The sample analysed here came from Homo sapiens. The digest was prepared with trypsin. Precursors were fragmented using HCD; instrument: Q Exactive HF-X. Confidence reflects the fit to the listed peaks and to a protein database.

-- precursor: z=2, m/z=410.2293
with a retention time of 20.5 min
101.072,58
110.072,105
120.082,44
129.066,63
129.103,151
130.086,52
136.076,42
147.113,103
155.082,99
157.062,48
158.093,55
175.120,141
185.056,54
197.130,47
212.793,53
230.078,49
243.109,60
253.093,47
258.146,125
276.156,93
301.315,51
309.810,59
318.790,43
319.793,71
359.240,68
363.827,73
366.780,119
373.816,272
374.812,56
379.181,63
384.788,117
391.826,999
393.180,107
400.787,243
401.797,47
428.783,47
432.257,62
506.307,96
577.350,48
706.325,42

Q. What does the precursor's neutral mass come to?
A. By the relation M = (m/z − 1.00728) × 2, M is 818.444 Da.

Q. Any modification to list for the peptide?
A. No, nothing to report.

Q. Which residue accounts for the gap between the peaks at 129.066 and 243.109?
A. Observed 114.043, residue mass 114.043, matched to asparagine (N).

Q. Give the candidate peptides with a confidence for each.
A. AGNAFIAR
Match confidence: 99%
Other possibilities: nothing close

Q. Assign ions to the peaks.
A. 101.072 -> a2, 120.082 -> imm F, 129.066 -> b2, 158.093 -> y1-NH3, 175.120 -> y1, 243.109 -> b3, 359.240 -> y3, 506.307 -> y4, 577.350 -> y5

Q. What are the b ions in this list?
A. b2 and b3.

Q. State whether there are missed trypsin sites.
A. No site was missed.